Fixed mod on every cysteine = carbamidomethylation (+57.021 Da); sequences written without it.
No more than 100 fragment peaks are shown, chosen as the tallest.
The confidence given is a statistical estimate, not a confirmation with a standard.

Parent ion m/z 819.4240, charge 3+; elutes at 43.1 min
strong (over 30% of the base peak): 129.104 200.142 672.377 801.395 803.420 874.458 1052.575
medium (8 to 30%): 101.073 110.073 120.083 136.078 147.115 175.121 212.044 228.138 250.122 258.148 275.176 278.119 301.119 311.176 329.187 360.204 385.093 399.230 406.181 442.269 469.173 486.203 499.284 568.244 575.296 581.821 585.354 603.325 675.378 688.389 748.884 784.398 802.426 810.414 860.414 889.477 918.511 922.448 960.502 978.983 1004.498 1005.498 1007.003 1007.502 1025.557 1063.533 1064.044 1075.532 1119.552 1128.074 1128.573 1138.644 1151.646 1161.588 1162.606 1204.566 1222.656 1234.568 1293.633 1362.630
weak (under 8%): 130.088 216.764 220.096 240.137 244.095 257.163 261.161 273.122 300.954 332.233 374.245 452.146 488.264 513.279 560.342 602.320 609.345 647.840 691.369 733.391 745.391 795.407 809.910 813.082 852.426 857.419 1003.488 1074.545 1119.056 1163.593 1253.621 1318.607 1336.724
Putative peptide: KLPHGYDTILNEDASNISQGQR
Est. probability: 0.90
Theoretical neutral mass: 2455.2092 Da
Precursor mass error: +16.7 ppm
Backbone bonds with an ion: 12 of 21
Protein: ABC transporter ATP-binding protein (RAK27_01380, A0AAW9JUH4)
Protein positions: 511-532
Organism: Carnobacterium maltaromaticum
Measured neutral mass: 2455.250 Da
Peaks accounted for:
- immonium Q, 101.073
- immonium H, 110.073
- immonium Y, 136.078
- y1, 175.121
- y3, 360.204
- y4, 488.264
- b9²⁺, 513.279
- y5, 575.296
- y6, 688.389
- b12²⁺, 691.369
- b13²⁺, 748.884
- b14²⁺, 784.398
- y7, 802.426
- y9, 960.502
- b9, 1025.557
- y10, 1075.532
- b10, 1138.644
- y11, 1204.566
- y12, 1318.607
Probably co-isolated: NYQDNMAMSPEAIR [z=2] - b2 278.119, y6 672.377, y7 803.420, y8 874.458, y9 1005.498, y11 1234.568, y12 1362.630

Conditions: Sample details: material: bacterial cells; medium: meat simulation medium; time: exponential growth phase. The protease used was trypsin. Fragmentation by HCD; spectra measured on Q Exactive HF-X.